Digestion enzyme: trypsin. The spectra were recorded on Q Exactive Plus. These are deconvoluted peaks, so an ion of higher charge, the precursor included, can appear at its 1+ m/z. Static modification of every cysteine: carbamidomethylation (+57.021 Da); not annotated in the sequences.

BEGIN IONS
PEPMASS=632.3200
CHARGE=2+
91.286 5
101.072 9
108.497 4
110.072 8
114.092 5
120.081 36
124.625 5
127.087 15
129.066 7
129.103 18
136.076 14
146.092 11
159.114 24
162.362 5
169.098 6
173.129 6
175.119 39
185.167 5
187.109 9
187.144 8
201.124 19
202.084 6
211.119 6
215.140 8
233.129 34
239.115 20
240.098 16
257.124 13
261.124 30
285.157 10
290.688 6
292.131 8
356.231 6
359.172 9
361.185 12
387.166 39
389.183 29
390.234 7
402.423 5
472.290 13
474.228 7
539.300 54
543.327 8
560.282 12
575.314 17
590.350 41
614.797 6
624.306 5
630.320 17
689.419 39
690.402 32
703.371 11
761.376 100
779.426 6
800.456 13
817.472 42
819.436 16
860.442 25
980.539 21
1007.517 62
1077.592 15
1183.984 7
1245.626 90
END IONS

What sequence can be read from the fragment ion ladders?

Precursor (2+) at m/z 632.3200: neutral mass 1262.625 Da.

The y-ion series, read from the C-terminus, with a start of 19.018 (water plus a proton):
y1 175.119: +156.101 = R
y ion 361.185: +186.066 = a gap (could be W, or A + D, or E + G, in either order)
y ion 575.314: +214.129 = a gap (could be L/I + T, in either order)
y ion 761.376: +186.062 = a gap (could be W, or A + D, or E + G, in either order)
y ion 860.442: +99.066 = V
y ion 1007.517: +147.075 = F
What remains between the final y ion and the whole peptide (MH+)? 256.12 = a mass that would fit Q + Q

Starting from a proton (1.007), the b series reads from the N-terminus:
b2 257.124: +256.117 = a mass that would fit Q + Q
b ion 560.282: +303.158 = a gap (could be F + R, in either order)

Given the precursor mass, the b ion at 560.282 and the y ion at 761.376 break bonds that are 57.02 apart: G
Given the precursor mass, the b ion at 560.282 and the y ion at 575.314 break bonds that are 129.04 apart: E

That gives [256.117]FVGE[214.129][186.066]R; these steps do not settle the rest.

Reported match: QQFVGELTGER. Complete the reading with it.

The gap of 256.117 is QQ, calculated 256.117.
The gap of 214.129 is LT, calculated 214.132.
The gap of 186.066 is GE, calculated 186.064.
Calculated mass 1262.626 Da; observed 1262.625 Da.

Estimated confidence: almost certain
Peak assignments:
* 101.072 = a1
* 120.081 = Imm-F
* 175.119 = y1
* 239.115 = b2-H2O
* 240.098 = b2-NH3
* 257.124 = b2
* 361.185 = y3
* 387.166 = b3-NH3
* 560.282 = b5
* 575.314 = y5
* 761.376 = y7
* 860.442 = y8
* 1007.517 = y9